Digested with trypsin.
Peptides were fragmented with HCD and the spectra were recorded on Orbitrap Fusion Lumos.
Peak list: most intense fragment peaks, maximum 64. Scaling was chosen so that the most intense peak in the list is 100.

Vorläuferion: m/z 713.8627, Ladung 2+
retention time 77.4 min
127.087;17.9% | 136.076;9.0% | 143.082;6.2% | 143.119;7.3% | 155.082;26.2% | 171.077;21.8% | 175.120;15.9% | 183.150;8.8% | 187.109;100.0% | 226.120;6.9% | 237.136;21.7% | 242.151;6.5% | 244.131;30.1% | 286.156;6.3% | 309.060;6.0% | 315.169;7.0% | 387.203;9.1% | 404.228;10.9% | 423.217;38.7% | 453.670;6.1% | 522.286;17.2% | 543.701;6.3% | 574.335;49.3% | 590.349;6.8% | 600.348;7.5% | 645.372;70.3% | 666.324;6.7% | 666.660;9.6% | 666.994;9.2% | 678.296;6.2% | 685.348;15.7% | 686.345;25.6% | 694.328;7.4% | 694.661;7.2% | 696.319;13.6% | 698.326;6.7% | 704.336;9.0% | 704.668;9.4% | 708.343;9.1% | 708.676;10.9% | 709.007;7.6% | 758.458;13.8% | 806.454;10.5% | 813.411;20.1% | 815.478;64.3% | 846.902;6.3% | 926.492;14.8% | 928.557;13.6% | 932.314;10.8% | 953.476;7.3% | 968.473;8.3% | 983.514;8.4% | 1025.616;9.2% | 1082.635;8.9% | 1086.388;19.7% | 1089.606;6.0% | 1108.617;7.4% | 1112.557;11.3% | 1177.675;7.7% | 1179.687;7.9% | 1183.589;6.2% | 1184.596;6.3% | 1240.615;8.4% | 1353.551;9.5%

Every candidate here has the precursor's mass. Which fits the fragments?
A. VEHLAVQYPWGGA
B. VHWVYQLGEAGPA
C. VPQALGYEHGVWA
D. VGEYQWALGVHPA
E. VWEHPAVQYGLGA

B, that is, VHWVYQLGEAGPA. How many b and y ions match? 0 for A, 13 for B, 1 for C, 2 for D and 1 for E.

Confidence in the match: 99%
Peak annotations:
m/z 187.109: y2
m/z 423.217: b3
m/z 244.131: y3
m/z 237.136: b2
m/z 813.411: b6
m/z 522.286: b4
m/z 685.348: b5
m/z 926.492: b7
m/z 1112.557: b9
m/z 136.076: Y immonium
m/z 1240.615: b11
m/z 983.514: b8
m/z 315.169: y4
m/z 226.120: y3-H2O
m/z 1184.596: b10 iso1
m/z 1183.589: b10